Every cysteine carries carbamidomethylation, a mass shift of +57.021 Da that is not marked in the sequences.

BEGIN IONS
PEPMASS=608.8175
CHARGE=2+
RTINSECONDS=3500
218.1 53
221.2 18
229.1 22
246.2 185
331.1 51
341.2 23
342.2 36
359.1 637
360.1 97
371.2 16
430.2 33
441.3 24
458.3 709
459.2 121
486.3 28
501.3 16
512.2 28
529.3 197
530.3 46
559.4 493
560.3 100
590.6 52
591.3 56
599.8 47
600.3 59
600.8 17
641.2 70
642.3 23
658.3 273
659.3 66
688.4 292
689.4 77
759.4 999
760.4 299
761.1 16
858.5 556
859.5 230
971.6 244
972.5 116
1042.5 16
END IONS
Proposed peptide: NMLVAEPSTVR
Est. probability: 99%
Monoisotopic mass: 1215.6282 Da
Intensity explained: 96%
Bond coverage: 6 of 10
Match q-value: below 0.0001
Taxon: Prymnesium parvum
Residues the ladder does not order: N1-M2, P7-V10
Fragment assignments: 218.1: a2, 229.1: b2-NH3, 246.2: b2, 331.1: a3, 341.2: b3-H2O, 342.2: b3-NH3, 359.1: b3, 360.1: b3 iso1, 441.3: b4-NH3, 458.3: b4, 459.2: b4 iso1, 486.3: y9++, 512.2: b5-NH3, 529.3: b5, 530.3: b5 iso1, 559.4: y5, 560.3: y5 iso1, 599.8: parent-H2O++, 641.2: b6-NH3, 642.3: b6-NH3 iso1, 658.3: b6, 659.3: b6 iso1, 688.4: y6, 689.4: y6 iso1, 759.4: y7, 760.4: y7 iso1, 858.5: y8, 859.5: y8 iso1, 971.6: y9, 972.5: y9 iso1, 1042.5: b10

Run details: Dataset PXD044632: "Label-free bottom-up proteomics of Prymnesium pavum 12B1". Species of origin: Prymnesium parvum. Bottom-up label-free proteomics of the haptophyte alga Prymnesium parvum strain 12B1, aimed at finding tryptic peptides that confirm expression of the putative giant PKZILLA polyketide synthase proteins. One cell pellet was digested and injected three times as technical replicates. Sample details: strain: 12B1; material: lyophilized cell pellet; extract: tryptic peptides (urea/SDS lysate). The proteins underwent trypsin digestion. MS instrument: Orbitrap Fusion | fragmentation: CID. The fragment scans are low resolution (about ±0.5 m/z).